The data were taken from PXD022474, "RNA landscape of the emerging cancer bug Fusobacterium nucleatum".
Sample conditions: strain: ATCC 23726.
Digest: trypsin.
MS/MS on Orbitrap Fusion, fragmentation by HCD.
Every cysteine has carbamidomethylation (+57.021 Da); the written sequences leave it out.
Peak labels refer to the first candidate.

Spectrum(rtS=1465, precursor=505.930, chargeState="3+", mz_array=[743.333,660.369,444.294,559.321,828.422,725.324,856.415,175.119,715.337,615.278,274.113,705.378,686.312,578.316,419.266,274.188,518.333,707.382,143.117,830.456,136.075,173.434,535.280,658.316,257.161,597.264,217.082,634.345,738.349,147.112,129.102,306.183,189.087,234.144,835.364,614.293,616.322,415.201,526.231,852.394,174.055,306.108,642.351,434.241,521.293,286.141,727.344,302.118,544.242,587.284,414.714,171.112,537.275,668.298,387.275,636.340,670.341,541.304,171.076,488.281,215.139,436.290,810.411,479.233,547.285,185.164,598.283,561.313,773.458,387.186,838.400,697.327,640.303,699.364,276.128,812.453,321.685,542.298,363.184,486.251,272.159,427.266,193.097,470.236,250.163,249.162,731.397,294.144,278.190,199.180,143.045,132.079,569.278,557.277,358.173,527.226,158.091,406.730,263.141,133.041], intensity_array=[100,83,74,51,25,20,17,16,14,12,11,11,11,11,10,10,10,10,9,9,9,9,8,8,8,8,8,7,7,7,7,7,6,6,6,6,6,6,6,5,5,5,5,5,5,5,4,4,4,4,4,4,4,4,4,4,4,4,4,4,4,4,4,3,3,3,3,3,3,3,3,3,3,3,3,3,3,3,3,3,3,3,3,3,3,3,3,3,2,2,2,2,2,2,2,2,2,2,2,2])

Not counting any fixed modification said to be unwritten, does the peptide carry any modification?
The answer is no.

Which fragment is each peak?
y1 = 175.119, y2 = 274.188, y3 = 387.275, y4 = 444.294, y5 = 559.321, y6 = 660.369, y7 = 773.458, b3 = 415.201, b4 = 544.242, b5 = 615.278, b6 = 686.312, b7 = 743.333, b8 = 856.415, b9^2 = 479.233, y1-17 = 158.091, y2-17 = 257.161, y4-17 = 427.266, y5-18 = 541.304, y5-17 = 542.298, y6-18 = 642.351, y6-18^2 = 321.685, y8-18 = 812.453, y8-18^2 = 406.730, b4-18 = 526.231, b5-18 = 597.264, b6-18 = 668.298, b7-18 = 725.324, b8-18 = 838.400, b9-18^2 = 470.236, a5 = 587.284, a6 = 658.316, a7 = 715.337, a8 = 828.422, internal-GI-28 = 143.117, internal-GI = 171.112, internal-TD-28 = 189.087, internal-IT = 215.139, internal-TD = 217.082, internal-GIT = 272.159, internal-DGL = 286.141, internal-GITD = 387.186

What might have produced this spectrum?
EEREAAGITDGLVR, probability 99%

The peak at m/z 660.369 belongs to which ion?
m/z 660.369 represents y6, namely the last 6 residues (TDGLVR), charge 1+.

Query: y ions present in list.
y1, y2, y3, y4, y5, y6 and y7.

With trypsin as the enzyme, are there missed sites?
Missed cleavage count: 1; located after R3.

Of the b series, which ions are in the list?
b3, b4, b5, b6, b7, b8 and b9.